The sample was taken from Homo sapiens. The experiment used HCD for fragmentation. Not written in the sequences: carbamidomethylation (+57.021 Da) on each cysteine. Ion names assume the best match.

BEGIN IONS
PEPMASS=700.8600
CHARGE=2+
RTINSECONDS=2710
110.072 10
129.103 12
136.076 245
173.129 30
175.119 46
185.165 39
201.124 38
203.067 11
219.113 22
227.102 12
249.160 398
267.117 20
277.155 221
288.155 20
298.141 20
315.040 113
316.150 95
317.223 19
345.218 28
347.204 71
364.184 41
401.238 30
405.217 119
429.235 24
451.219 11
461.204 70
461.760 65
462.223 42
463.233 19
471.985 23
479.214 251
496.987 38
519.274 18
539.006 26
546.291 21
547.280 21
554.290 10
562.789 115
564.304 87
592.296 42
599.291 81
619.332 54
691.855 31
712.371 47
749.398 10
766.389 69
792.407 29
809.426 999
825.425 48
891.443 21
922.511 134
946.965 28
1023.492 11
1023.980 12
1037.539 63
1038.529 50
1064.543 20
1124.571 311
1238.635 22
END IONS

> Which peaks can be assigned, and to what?
  809.426 y(7)
  249.160 a(2)
  1124.571 y(10)
  479.214 b(4)
  136.076 immonium Y
  277.155 b(2)
  922.511 y(8)
  405.217 y(7)^2
  562.789 y(10)^2
  316.150 internal LSD
  564.304 a(5)
  599.291 y(5)
  347.204 y(3)
  461.204 b(4)-H2O
  461.760 y(8)^2
  1037.539 y(9)
  619.332 y(11)^2
  712.371 y(6)
  175.119 y(1)
  592.296 b(5)
  364.184 b(3)
  201.124 internal LS
  691.855 precursor-H2O^2
  173.129 internal LS-CO
  792.407 y(7)-NH3
  429.235 internal LSDI
  298.141 internal LSD-H2O
  463.233 internal PLHD
  519.274 y(9)^2
  203.067 internal SD
  451.219 a(4)
  110.072 immonium H

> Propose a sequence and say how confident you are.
{"YLSDIPLHDATR": 0.99}